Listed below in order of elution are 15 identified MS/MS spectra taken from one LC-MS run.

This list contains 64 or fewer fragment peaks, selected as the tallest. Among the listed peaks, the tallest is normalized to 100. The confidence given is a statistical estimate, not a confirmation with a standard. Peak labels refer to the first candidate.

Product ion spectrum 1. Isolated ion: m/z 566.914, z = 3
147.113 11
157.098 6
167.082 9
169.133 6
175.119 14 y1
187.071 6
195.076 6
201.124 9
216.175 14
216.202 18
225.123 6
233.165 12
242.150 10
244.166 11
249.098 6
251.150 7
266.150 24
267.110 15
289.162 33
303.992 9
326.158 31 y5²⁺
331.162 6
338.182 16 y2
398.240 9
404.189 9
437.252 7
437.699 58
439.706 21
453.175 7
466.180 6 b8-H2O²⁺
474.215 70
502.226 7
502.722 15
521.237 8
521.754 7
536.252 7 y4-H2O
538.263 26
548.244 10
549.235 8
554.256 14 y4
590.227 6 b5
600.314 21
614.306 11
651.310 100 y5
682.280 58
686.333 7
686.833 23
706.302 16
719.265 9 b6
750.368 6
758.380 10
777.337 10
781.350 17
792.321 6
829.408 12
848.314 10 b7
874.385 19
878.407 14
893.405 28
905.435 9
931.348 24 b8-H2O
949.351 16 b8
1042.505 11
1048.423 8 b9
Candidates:
* KC(cam)GEDEETVPSEYR (confidence 99%)
Elemental formula: C69H107N19O29S
Matched intensity: 26%

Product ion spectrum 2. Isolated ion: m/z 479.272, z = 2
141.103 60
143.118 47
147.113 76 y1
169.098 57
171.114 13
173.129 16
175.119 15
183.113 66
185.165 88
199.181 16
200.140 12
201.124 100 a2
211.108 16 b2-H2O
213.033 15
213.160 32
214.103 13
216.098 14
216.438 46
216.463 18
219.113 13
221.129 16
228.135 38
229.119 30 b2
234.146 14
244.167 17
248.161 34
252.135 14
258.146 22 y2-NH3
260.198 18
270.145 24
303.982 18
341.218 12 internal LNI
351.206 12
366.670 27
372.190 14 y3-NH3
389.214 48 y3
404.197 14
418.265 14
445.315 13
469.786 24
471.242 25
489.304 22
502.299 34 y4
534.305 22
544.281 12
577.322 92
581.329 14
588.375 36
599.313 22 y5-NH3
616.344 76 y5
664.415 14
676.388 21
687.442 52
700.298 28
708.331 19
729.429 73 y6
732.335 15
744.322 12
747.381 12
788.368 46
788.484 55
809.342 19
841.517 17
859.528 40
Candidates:
* EVLNINQK (confidence 99%)
Elemental formula: C41H72N12O14
Matched intensity: 27%
Species: Bos taurus

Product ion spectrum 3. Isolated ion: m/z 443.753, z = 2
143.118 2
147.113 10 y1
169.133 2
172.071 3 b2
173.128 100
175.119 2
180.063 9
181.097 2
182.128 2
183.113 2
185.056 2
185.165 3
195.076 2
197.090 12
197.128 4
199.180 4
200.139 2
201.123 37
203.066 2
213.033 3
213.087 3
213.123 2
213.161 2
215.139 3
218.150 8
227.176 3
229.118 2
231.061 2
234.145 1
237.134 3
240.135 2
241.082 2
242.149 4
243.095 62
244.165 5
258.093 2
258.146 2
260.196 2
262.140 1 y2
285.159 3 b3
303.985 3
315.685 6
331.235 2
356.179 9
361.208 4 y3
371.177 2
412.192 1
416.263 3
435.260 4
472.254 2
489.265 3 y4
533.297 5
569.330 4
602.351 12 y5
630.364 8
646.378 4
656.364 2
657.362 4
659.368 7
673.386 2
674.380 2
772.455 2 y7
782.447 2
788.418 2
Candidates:
* NGILQVDK (confidence 90%)
Elemental formula: C38H67N11O13
Matched intensity: 9%
Species: Bos taurus

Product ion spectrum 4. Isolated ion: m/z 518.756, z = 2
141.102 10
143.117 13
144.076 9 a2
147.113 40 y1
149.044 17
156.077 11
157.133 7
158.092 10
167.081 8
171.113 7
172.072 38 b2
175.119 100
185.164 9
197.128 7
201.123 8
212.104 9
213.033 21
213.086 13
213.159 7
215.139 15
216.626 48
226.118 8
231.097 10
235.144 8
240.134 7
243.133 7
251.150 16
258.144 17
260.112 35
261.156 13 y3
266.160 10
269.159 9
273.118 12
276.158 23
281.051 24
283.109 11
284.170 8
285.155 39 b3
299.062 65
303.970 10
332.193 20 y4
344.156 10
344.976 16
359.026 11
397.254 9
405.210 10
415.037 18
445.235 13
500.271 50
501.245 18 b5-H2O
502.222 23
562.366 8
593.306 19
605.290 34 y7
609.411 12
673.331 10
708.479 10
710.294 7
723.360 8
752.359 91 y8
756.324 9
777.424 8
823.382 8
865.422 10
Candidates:
* NGIFSADAGGK (confidence 99%)
Elemental formula: C44H69N13O16
Matched intensity: 26%
Species: Bos taurus

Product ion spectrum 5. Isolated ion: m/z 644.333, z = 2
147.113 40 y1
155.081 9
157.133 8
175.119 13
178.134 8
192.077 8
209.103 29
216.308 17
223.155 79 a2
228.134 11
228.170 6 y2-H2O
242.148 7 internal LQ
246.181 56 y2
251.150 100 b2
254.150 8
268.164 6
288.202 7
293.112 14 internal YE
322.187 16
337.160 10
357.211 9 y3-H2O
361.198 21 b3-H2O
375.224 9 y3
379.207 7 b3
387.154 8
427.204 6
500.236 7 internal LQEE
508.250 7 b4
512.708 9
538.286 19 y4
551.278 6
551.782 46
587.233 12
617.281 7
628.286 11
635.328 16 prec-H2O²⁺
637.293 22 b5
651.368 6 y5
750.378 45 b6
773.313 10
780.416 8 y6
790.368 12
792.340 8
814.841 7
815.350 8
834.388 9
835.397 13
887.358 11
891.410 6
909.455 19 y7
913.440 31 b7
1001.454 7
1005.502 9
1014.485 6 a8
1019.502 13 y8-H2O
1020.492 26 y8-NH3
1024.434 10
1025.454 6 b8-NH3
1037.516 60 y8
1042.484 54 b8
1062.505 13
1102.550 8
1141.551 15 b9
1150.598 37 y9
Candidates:
* HLQEEIYEVK (confidence 99%)
Elemental formula: C58H90N14O19
Matched intensity: 66%
Species: Bos taurus
Further peaks fit a co-eluting peptide: AHQLVM(ox)EGYNWC(cam)HDR (3+), giving 175.119 (y1), 209.103 (b2), 337.160 (b3), 427.204 (y3), 587.233 (y4), 773.313 (y5), 887.358 (y6)

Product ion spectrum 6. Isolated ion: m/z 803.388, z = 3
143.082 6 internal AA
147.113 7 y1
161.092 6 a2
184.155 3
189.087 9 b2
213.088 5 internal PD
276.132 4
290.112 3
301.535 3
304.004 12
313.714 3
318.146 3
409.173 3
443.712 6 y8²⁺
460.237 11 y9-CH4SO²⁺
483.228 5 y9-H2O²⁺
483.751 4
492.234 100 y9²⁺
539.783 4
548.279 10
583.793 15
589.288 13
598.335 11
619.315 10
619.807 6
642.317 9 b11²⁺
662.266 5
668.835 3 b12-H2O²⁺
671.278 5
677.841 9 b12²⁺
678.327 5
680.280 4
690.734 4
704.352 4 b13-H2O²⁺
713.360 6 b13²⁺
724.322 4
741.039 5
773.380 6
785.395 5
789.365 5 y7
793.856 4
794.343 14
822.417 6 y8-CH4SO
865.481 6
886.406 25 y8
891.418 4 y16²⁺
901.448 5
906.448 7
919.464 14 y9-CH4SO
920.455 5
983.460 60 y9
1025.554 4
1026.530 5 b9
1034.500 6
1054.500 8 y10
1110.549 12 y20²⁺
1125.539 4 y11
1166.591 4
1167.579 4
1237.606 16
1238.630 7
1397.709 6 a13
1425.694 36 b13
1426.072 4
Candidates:
* STPDLLRDQQEAAPPGSM(ox)DHVK (confidence 90%)
Elemental formula: C100H162N30O37S
Matched intensity: 61%
Species: Bos taurus

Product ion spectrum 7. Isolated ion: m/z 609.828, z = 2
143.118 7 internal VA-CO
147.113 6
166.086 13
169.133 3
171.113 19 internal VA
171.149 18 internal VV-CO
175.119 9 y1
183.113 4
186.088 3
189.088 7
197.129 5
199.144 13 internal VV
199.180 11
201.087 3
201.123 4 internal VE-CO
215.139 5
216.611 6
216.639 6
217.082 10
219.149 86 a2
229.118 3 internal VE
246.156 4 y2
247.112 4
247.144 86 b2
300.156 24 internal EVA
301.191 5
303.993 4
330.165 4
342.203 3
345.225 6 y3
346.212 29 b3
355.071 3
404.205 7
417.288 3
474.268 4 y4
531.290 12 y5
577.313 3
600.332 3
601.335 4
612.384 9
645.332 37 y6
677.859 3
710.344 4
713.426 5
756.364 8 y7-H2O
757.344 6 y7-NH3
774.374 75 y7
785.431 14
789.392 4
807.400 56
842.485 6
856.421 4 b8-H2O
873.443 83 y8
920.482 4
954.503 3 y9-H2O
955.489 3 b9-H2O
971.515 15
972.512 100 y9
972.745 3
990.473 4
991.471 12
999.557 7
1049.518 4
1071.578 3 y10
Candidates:
* FVVVENGEVAR (confidence 99%)
Elemental formula: C54H87N15O17
Matched intensity: 70%
Species: Bos taurus

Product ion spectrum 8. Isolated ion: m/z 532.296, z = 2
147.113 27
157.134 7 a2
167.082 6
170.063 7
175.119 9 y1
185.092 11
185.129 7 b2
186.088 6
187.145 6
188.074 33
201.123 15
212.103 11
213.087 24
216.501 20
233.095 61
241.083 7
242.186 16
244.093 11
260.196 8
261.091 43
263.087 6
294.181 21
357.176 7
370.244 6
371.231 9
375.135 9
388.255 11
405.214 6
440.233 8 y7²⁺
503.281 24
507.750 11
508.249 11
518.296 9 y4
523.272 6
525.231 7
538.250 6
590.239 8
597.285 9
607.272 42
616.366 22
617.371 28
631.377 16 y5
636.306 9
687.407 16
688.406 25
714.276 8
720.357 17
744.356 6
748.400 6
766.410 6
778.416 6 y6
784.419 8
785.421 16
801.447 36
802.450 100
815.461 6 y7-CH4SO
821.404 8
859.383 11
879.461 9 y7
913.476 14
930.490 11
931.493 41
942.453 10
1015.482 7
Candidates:
* LATM(ox)LETLR (confidence 90%)
Elemental formula: C45H82N12O15S
Matched intensity: 8%
Species: Bos taurus
Further peaks fit a co-eluting peptide: MENALDQLK (2+), giving 147.113 (y1), 260.196 (y2), 261.091 (b2), 375.135 (b3), 388.255 (y3), 503.281 (y4), 616.366 (y5), 687.407 (y6), 801.447 (y7), 930.490 (y8)

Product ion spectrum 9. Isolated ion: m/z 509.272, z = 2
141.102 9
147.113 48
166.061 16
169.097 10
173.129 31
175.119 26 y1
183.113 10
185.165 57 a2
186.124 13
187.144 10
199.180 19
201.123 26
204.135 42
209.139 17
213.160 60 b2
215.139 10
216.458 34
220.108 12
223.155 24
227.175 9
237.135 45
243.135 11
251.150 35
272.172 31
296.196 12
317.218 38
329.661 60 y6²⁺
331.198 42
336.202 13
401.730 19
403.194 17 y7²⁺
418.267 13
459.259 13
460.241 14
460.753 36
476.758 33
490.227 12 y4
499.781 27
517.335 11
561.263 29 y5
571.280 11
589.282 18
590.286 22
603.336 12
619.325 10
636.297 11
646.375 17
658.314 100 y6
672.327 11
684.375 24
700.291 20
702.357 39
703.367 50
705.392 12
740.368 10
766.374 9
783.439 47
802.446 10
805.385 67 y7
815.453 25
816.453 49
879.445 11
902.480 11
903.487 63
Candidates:
* IVFPAAEDR (confidence 99%)
Elemental formula: C46H72N12O14
Matched intensity: 26%
Species: Bos taurus

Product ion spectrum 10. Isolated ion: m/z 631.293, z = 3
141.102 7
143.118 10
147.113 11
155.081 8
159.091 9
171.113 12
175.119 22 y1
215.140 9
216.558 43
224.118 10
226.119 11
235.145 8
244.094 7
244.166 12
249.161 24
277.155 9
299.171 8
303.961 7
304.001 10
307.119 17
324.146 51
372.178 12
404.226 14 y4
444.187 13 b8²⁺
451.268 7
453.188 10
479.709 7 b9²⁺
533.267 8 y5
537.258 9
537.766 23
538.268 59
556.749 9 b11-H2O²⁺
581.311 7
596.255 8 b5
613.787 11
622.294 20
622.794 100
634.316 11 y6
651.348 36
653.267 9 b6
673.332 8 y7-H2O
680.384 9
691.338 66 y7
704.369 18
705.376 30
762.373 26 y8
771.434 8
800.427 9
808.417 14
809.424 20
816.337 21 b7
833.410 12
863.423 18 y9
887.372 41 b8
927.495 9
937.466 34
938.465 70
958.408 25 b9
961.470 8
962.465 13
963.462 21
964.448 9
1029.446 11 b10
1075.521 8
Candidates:
* (ac)-MEHGVGYAAATAGTEGATR (confidence 99%)
Elemental formula: C78H122N24O29S
Matched intensity: 27%
Species: Bos taurus

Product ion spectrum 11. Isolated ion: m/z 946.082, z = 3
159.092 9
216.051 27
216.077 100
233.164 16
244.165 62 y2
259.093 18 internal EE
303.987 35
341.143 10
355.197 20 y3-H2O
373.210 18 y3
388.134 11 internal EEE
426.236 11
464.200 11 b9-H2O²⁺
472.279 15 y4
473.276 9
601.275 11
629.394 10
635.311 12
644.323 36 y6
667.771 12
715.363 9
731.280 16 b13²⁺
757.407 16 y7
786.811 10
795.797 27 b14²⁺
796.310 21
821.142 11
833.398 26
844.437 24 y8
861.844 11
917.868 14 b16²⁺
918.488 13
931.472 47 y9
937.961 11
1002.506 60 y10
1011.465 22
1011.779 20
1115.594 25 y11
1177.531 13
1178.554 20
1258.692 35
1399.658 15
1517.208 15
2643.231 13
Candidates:
* GAESEDAREEEEEEMLASSIGDVEPK (confidence 90%)
Elemental formula: C114H182N30O52S
Matched intensity: 44%

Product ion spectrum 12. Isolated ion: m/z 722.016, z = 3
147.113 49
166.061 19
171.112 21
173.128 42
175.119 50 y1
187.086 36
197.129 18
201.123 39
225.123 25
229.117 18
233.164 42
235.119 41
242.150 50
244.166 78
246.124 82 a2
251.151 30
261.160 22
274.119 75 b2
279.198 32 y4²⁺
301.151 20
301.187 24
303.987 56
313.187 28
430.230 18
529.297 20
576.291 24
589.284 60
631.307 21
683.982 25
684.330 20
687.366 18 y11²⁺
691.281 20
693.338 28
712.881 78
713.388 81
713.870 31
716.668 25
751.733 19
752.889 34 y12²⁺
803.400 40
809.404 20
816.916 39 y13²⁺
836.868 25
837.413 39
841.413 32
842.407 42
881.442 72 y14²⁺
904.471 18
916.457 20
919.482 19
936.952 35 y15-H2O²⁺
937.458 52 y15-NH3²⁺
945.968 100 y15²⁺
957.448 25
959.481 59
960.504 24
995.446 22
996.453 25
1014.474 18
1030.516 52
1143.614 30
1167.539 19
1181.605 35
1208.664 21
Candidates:
* SWEEQMMEVGREDLIRR (confidence 90%)
Elemental formula: C90H146N28O30S2
Matched intensity: 26%
Species: Bos taurus

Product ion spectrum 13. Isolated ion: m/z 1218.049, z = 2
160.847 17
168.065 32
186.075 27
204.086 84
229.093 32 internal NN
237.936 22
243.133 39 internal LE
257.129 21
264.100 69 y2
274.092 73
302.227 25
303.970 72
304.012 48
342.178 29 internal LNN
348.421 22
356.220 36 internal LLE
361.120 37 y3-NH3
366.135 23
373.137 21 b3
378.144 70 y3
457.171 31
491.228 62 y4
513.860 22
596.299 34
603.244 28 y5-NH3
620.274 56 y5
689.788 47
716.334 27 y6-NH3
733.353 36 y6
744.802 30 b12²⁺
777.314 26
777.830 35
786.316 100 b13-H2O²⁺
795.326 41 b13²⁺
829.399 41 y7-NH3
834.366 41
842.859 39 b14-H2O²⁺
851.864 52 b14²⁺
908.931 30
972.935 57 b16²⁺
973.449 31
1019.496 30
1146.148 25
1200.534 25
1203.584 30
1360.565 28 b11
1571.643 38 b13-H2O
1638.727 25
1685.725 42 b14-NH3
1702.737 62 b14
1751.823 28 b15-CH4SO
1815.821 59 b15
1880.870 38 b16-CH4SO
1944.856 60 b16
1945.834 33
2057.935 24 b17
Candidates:
* EENLSM(ox)HQM(ox)LDQTLLELNNM (confidence 90%)
Elemental formula: C99H163N27O38S3
Matched intensity: 58%
Species: Bos taurus

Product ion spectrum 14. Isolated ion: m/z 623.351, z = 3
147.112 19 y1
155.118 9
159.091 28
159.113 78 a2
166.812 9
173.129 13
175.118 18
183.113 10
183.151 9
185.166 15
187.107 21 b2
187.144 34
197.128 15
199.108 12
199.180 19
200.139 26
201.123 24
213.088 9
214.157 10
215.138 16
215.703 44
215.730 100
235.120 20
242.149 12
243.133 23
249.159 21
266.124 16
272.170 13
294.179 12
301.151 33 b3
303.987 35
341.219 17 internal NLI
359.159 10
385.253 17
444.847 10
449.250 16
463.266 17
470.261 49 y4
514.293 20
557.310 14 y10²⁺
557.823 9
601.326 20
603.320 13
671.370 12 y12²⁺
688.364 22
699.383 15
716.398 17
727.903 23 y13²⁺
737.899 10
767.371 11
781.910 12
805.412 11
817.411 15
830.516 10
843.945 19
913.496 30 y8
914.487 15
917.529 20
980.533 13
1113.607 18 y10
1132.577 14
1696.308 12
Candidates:
* SVNLIEVSLSDLKPPEK (confidence 99%)
Elemental formula: C83H142N20O28
Matched intensity: 26%
Species: Bos taurus

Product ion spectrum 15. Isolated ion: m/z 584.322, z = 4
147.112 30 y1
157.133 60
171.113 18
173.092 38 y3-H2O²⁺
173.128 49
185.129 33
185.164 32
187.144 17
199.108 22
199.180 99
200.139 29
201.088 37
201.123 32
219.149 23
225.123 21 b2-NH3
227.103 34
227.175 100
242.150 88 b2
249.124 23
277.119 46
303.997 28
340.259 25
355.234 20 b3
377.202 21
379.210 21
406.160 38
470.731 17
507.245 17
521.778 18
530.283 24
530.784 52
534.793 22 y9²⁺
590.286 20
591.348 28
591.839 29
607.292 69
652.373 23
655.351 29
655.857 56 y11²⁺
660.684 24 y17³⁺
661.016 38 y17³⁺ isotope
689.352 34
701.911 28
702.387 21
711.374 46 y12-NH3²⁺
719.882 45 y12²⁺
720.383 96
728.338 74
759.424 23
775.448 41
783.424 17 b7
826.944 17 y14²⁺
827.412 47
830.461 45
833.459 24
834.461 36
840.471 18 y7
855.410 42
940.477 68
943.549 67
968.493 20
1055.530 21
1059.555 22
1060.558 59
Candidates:
* LQLPTETLQELLDLHRASEK (confidence 90%)
Elemental formula: C102H172N28O34
Matched intensity: 20%
Further peaks fit a co-eluting peptide: LSISETYDLK (2+), giving 201.123 (b2), 530.283 (b5), 855.410 (y7), 968.493 (y8), 1055.530 (y9)

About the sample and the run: Source organism: Bos taurus. Recorded for this sample: material: testes parenchyma. The peptides come from proteins digested with trypsin. How were the spectra acquired? On Q Exactive, using HCD.